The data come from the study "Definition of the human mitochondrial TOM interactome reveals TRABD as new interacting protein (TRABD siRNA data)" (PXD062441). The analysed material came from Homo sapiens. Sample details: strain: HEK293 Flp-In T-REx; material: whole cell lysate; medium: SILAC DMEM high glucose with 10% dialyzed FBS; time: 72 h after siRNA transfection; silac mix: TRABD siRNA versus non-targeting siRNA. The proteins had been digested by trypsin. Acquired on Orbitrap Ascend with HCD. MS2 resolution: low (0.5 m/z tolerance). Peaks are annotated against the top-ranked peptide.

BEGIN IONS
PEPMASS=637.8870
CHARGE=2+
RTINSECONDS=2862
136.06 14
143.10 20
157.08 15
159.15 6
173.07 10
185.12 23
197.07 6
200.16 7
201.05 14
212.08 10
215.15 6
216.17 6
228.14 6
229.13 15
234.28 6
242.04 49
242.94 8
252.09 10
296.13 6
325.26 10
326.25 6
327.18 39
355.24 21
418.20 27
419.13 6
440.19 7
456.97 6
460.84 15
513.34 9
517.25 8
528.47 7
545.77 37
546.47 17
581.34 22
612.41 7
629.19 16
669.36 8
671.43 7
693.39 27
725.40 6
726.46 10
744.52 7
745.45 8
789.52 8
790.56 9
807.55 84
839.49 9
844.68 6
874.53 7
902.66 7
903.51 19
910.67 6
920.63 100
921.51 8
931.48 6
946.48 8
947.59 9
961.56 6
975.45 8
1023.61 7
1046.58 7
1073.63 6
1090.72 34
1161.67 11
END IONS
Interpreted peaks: a2 (157.08), b2 (185.12), y2-H2O (234.28), b3 (242.04), y2 (252.09), a4 (327.18), b4 (355.24), y3 (418.20), y3 iso1 (419.13), y7^2+ (460.84), y8^2+ (517.25), y4-H2O (528.47), y9^2+ (545.77), y4 (546.47), y10^2+ (581.34), parent-H2O^2+ (629.19), y5 (693.39), y6 (807.55), b8-H2O (839.49), y7-NH3 (903.51), y7 (920.63), y7 iso1 (921.51), b9 (1023.61), y9-NH3 (1073.63), y9 (1090.72), y10 (1161.67)
Likeliest peptide: LAGIINFQR(+10.01)PK(+8.01) (99%)
Modified residues: a heavy SILAC label on R9 and a heavy SILAC label on K11 | Chemical formula: C46[13C]12H97N11[15N]6O14 | Precursor error: -2.4 ppm | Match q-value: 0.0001 | Taxon: Homo sapiens